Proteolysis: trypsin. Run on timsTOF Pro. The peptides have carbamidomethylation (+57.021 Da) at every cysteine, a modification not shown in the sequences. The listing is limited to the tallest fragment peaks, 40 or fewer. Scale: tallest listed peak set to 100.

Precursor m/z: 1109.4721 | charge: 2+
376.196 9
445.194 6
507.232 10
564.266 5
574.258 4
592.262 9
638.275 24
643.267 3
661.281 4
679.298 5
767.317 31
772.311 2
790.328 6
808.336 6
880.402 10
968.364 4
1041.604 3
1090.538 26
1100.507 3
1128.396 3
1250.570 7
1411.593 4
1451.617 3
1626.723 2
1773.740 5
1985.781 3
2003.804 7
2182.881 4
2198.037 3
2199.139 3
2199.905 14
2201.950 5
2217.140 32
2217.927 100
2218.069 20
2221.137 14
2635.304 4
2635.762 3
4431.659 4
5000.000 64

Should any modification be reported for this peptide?
None.

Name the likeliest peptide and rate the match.
TIDDFSECCPLLEMMSNR
Reliability: 0.98

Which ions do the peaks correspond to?
376.196 y3; 445.194 b4; 507.232 y4; 564.266 a5; 574.258 b5-H2O; 592.262 b5; 638.275 y5; 661.281 b6-H2O; 679.298 b6; 767.317 y6; 790.328 b7-H2O; 808.336 b7; 880.402 y7; 968.364 b8; 1090.538 y9; 1128.396 b9; 1250.570 y10; 1451.617 b12; 1773.740 y14; 1985.781 y16-H2O; 2003.804 y16; 2217.927 precursor

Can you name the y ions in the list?
y3, y4, y5, y6, y7, y9, y10, y14 and y16.